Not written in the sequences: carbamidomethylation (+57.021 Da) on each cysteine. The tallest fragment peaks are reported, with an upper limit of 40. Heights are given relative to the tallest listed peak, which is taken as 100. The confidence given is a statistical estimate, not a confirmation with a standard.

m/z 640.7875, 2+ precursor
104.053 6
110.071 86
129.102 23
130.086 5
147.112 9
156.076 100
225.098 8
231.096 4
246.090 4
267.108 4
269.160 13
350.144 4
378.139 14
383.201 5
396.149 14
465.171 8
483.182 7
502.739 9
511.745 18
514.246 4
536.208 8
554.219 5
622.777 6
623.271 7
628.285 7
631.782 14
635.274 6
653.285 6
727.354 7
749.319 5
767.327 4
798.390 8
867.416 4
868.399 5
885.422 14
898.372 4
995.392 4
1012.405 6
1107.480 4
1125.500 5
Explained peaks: y1 156.08 | y2 269.16 | y3 383.20 | y4 514.25 | y5 628.29 | y6 727.35 | y7 798.39 | y8 885.42 | y9++ 511.75 | b3 396.15 | b4 483.18 | b5 554.22 | b6 653.29 | b7 767.33 | b8 898.37 | b9 1012.41 | b10 1125.50 | y8-H2O 867.42 | y8-NH3 868.40 | y9-H2O++ 502.74 | b3-H2O 378.14 | b4-H2O 465.17 | b5-H2O 536.21 | b6-H2O 635.27 | b7-H2O 749.32 | b9-NH3 995.39 | b10-H2O 1107.48 | a2 231.10 | precursor-H2O++ 631.78 | int HS 225.10 | int NM 246.09 | int EH 267.11 | imm. M 104.05 | imm. H 110.07
Leading candidate: EEHSAVNMNLH
How sure: 0.99
Mods: none
Molecular formula: C52H81N17O19S
Theoretical neutral mass: 1279.5615 Da
Error: -0.8 ppm
Explained intensity: 89%
Bonds covered: 9 of 10
From protein: DNA-directed RNA polymerase I subunit RPA2 (POLR1B, Q9H9Y6)
Location: 217-227
Taxon: Homo sapiens
Residues whose order the peaks leave open: none

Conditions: Source species: Homo sapiens. The sample: strain: K562; treatment: none (nuclear proteome); extract: nuclear extract, FASP digest; method: label-free, SAX fractionation; fraction: SAX pH 8. Fragmentation | HCD.